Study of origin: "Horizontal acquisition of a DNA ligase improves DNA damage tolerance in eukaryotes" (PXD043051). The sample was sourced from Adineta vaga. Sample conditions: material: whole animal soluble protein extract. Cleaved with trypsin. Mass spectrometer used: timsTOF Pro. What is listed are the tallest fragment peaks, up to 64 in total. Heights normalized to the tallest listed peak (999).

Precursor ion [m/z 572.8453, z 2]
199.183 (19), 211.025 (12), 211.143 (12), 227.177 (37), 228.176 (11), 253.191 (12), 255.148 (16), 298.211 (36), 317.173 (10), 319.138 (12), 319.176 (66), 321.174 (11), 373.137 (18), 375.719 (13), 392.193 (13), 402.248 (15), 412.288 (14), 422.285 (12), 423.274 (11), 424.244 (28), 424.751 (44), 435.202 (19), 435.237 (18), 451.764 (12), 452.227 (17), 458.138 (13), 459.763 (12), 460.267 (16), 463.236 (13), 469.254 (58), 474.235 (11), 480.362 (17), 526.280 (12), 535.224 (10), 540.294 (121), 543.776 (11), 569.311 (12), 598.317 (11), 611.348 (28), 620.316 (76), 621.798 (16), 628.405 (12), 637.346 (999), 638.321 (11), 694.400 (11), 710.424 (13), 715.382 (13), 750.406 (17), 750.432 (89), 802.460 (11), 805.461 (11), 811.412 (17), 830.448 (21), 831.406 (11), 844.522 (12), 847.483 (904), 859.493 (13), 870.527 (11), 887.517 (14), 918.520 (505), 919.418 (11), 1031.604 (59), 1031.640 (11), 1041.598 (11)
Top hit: ILAPIPAFFR (99%)
Theoretical neutral mass: 1143.6805 Da | Mass error: -3.8 ppm | Measured neutral mass: 1143.676 Da
Ion assignments: 199.18: a2+, 211.14: internal PI, 227.18: b2+, 298.21: b3+, 319.18: y5++, 375.72: y6++, 424.24: y7++, 452.23: y3-NH3+, 459.76: y8++, 463.24: internal PAFF, 469.25: y3+, 540.29: y4+, 620.32: y5-NH3+, 637.35: y5+, 750.43: y6+, 830.45: y7-NH3+, 847.48: y7+, 918.52: y8+, 1031.60: y9+